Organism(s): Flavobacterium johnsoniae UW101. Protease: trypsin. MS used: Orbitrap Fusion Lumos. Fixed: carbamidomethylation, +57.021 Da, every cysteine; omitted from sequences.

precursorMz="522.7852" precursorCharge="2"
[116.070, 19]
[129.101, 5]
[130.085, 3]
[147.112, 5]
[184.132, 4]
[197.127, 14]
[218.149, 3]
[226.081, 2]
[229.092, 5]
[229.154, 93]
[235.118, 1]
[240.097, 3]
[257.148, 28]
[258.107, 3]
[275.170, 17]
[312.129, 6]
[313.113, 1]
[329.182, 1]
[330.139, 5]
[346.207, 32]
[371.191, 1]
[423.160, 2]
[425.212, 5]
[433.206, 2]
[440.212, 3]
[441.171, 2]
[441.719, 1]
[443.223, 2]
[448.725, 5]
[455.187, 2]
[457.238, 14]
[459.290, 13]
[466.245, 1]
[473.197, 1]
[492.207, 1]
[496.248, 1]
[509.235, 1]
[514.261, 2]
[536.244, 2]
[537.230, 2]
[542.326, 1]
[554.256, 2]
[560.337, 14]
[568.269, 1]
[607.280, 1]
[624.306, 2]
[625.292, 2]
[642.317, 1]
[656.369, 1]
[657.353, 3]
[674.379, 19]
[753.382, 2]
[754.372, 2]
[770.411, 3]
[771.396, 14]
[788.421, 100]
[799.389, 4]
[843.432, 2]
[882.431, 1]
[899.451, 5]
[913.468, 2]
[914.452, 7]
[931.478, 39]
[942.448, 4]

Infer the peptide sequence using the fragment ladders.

Precursor m/z 522.7852 at 2+ works out to 1043.556 Da neutral mass.

y ions, from the C-terminus, starting at water plus a proton (19.018):
y1 147.112: +128.094 = K
y2 218.149: +71.037 = A
y3 275.170: +57.021 = G
y4 346.207: +71.037 = A
y5 459.290: +113.083 = L/I
y6 560.337: +101.047 = T
y7 674.379: +114.042 = N
y8 788.421: +114.042 = N
y9 931.478: +143.057 = E(+14.02)
How far from the last y ion to MH+? 113.09 = L/I

b ions read from the N-terminal end; the starting point is a proton (1.007):
b2 257.148: +256.141 = a mass that would fit K + Q
b3 371.191: +114.043 = N

This spectrum was matched to IE(+14.02)NNTIAGAK, which has a computed mass of 1043.561 Da. The ladders do not distinguish L from I.

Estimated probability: 0.90
Ion assignments:
147.11  y1
218.15  y2
275.17  y3
346.21  y4
459.29  y5
560.34  y6
674.38  y7
788.42  y8
931.48  y9
466.25  y9 2+
257.15  b2
371.19  b3
129.10  y1-H2O
130.09  y1-NH3
329.18  y4-NH3
542.33  y6-H2O
656.37  y7-H2O
657.35  y7-NH3
771.40  y8-NH3
913.47  y9-H2O
914.45  y9-NH3
457.24  y9-H2O 2+
568.27  b5-H2O
229.15  a2
229.09  internal NN
240.10  internal E(+14.02)N-H2O
258.11  internal E(+14.02)N
312.13  internal NNT-H2O
330.14  internal NNT
443.22  internal NNTI
473.20  internal E(+14.02)NNT